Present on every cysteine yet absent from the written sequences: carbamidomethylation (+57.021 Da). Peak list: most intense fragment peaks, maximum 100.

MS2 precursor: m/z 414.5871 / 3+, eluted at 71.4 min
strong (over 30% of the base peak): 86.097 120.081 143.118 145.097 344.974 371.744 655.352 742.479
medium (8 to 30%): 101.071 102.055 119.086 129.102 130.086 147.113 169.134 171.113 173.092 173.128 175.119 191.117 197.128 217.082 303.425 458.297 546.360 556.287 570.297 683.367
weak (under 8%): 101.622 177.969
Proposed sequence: GLESLPVSLAKK (90%)
Mods: none; Molecular formula: C56H100N14O17; Calculated mass: 1240.7391 Da; Error: +0.3 ppm; Matched intensity: 54%; Species: Bacillus atrophaeus; Measured neutral mass: 1240.739 Da; Order taken from the database: G1-L2, E3-L5, P6-V7, S8-K11
Peak identities: 86.097 is immonium L/I, 102.055 is immonium E, 129.102 is y1-H2O+, 130.086 is y1-NH3+, 143.118 is a2+, 147.113 is y1+, 169.134 is internal PV-CO, 171.113 is b2+, 197.128 is internal PV, 217.082 is internal ES, 371.744 is y7++, 546.360 is y5+, 742.479 is y7+

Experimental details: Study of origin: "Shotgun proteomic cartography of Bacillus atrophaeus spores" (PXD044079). Organism of origin: Bacillus atrophaeus ATCC 9372. Spore proteins briefly migrated on SDS-PAGE, excised as a single band, trypsin digested, and analysed by LC-MS/MS on a Q Exactive HF. Conditions of this sample: strain: ATCC 9372; material: spores; extract: SDS-PAGE single band, trypsin digest. The proteins were cleaved with trypsin. Instrument used: Q Exactive HF.